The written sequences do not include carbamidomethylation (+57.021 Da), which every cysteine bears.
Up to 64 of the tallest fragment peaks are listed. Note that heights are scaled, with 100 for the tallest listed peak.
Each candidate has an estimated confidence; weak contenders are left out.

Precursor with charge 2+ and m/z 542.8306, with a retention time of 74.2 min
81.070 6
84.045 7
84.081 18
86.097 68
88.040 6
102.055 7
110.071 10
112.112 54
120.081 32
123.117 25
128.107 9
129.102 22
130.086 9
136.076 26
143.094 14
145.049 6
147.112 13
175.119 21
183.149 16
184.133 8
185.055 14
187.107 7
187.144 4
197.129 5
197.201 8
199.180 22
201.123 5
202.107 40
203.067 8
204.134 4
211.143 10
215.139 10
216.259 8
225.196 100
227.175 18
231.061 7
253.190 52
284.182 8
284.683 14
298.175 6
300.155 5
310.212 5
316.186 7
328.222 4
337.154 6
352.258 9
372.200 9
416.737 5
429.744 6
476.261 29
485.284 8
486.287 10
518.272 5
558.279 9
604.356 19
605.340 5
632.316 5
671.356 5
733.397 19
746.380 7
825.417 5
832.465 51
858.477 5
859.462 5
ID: [+26.0157]-IIVEKPFGR - very low
Measured neutral mass: 1083.647 Da
Peaks accounted for:
81.070 6 none
84.045 7 immonium E-H2O
84.081 18 immonium K-NH3
86.097 68 immonium L/I
88.040 6 none
102.055 7 immonium E
110.071 10 none
112.112 54 a1
120.081 32 immonium F
123.117 25 none
128.107 9 none
129.102 22 none
130.086 9 none
136.076 26 none
143.094 14 none
145.049 6 none
147.112 13 none
175.119 21 y1
183.149 16 none
184.133 8 none
185.055 14 none
187.107 7 none
187.144 4 none
197.129 5 none
197.201 8 none
199.180 22 none
201.123 5 none
202.107 40 none
203.067 8 none
204.134 4 none
211.143 10 none
215.139 10 none
216.259 8 none
225.196 100 a2
227.175 18 none
231.061 7 none
253.190 52 b2
284.182 8 none
284.683 14 none
298.175 6 none
300.155 5 none
310.212 5 none
316.186 7 none
328.222 4 none
337.154 6 none
352.258 9 b3
372.200 9 none
416.737 5 y7++
429.744 6 none
476.261 29 y4
485.284 8 none
486.287 10 none
518.272 5 none
558.279 9 none
604.356 19 y5
605.340 5 none
632.316 5 none
671.356 5 none
733.397 19 y6
746.380 7 none
825.417 5 none
832.465 51 y7
858.477 5 none
859.462 5 none

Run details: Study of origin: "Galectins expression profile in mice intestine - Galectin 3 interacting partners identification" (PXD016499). The origin of the sample is Mus musculus. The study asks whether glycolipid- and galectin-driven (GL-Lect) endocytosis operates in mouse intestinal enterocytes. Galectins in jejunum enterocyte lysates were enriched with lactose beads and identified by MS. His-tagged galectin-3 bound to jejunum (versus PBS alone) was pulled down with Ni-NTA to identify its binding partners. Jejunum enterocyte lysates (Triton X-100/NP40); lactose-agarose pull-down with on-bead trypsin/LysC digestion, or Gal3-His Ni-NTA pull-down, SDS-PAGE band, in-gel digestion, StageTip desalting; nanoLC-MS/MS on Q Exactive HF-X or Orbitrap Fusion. The sample: strain: C57BL/6; material: jejunum enterocytes. For digestion, trypsin was used. How were the ions fragmented? By HCD.